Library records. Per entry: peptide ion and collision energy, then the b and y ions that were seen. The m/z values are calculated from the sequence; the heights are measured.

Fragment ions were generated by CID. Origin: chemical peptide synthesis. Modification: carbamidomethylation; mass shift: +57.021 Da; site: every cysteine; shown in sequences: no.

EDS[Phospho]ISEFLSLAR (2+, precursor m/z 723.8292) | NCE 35
pico 245.077 intens. 3 <b2>
pico 246.156 intens. 10 <y2>
pico 353.716 intens. 1 <y6++>
pico 359.240 intens. 11 <y3>
pico 412.075 intens. 6 <b3>
pico 446.272 intens. 58 <y4>
pico 518.295 intens. 8 <y9++>
pico 525.159 intens. 5 <b4>
pico 559.356 intens. 28 <y5>
pico 612.191 intens. 6 <b5>
pico 659.308 intens. 13 <y11++>
pico 706.425 intens. 100 <y6>
pico 741.234 intens. 3 <b6>
pico 835.467 intens. 14 <y7>
pico 888.302 intens. 2 <b7>
pico 922.499 intens. 41 <y8>
pico 1001.386 intens. 5 <b8>
pico 1035.583 intens. 2 <y9>
pico 1088.418 intens. 2 <b9>
pico 1202.582 intens. 5 <y10>
pico 1272.540 intens. 3 <b11>
pico 1317.609 intens. 1 <y11>

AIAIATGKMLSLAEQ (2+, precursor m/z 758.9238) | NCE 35
pico 256.166 intens. 2 <b3>
pico 276.119 intens. 7 <y2>
pico 347.156 intens. 18 <y3>
pico 369.250 intens. 4 <b4>
pico 440.287 intens. 4 <b5>
pico 460.240 intens. 17 <y4>
pico 529.307 intens. 6 <b11++>
pico 541.334 intens. 6 <b6>
pico 547.272 intens. 55 <y5>
pico 574.803 intens. 2 <y11++>
pico 585.849 intens. 4 <b12++>
pico 598.356 intens. 5 <b7>
pico 621.368 intens. 12 <b13++>
pico 631.345 intens. 4 <y12++>
pico 660.356 intens. 8 <y6>
pico 666.863 intens. 4 <y13++>
pico 685.889 intens. 27 <b14++>
pico 723.405 intens. 2 <y14++>
pico 726.451 intens. 27 <b8>
pico 791.397 intens. 5 <y7>
pico 857.491 intens. 8 <b9>
pico 919.492 intens. 5 <y8>
pico 970.575 intens. 100 <b10>
pico 976.513 intens. 13 <y9>
pico 1057.607 intens. 24 <b11>
pico 1077.561 intens. 10 <y10>
pico 1148.598 intens. 8 <y11>
pico 1170.692 intens. 49 <b12>
pico 1241.729 intens. 36 <b13>
pico 1261.682 intens. 1 <y12>
pico 1370.771 intens. 23 <b14>

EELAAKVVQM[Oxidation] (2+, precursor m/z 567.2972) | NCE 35
pico 166.053 intens. 11 <y1>
pico 259.092 intens. 21 <b2>
pico 294.112 intens. 47 <y2>
pico 372.177 intens. 11 <b3>
pico 381.713 intens. 2 <y7++>
pico 393.180 intens. 21 <y3>
pico 438.255 intens. 29 <y8++>
pico 443.214 intens. 12 <b4>
pico 484.774 intens. 9 <b9++>
pico 492.249 intens. 23 <y4>
pico 502.776 intens. 2 <y9++>
pico 514.251 intens. 16 <b5>
pico 620.344 intens. 100 <y5>
pico 642.346 intens. 4 <b6>
pico 691.381 intens. 90 <y6>
pico 741.414 intens. 9 <b7>
pico 762.418 intens. 52 <y7>
pico 840.483 intens. 35 <b8>
pico 875.502 intens. 28 <y8>
pico 968.541 intens. 27 <b9>

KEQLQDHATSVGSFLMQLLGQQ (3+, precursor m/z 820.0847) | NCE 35
pico 258.145 intens. 1 <b2>
pico 332.156 intens. 5 <y3>
pico 445.241 intens. 4 <y4>
pico 475.738 intens. 1 <b8++>
pico 526.262 intens. 3 <b9++>
pico 558.325 intens. 5 <y5>
pico 569.778 intens. 3 <b10++>
pico 619.312 intens. 12 <b11++>
pico 647.823 intens. 3 <b12++>
pico 686.383 intens. 6 <y6>
pico 691.339 intens. 7 <b13++>
pico 742.373 intens. 2 <b6>
pico 764.873 intens. 11 <b14++>
pico 886.935 intens. 20 <b16++>
pico 930.508 intens. 3 <y8>
pico 950.965 intens. 25 <b17++>
pico 1007.507 intens. 38 <b18++>
pico 1051.517 intens. 1 <b9>
pico 1064.049 intens. 100 <b19++>
pico 1077.576 intens. 2 <y9>
pico 1092.560 intens. 22 <b20++>
pico 1101.055 intens. 2 <y20++>
pico 1156.589 intens. 60 <b21++>
pico 1221.630 intens. 5 <y11>

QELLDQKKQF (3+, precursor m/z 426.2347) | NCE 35
pico 166.086 intens. 13 <y1>
pico 339.700 intens. 100 <y5++>
pico 397.214 intens. 87 <y6++>
pico 453.756 intens. 73 <y7++>
pico 510.298 intens. 80 <y8++>
pico 556.309 intens. 7 <b9++>
pico 599.304 intens. 13 <b5>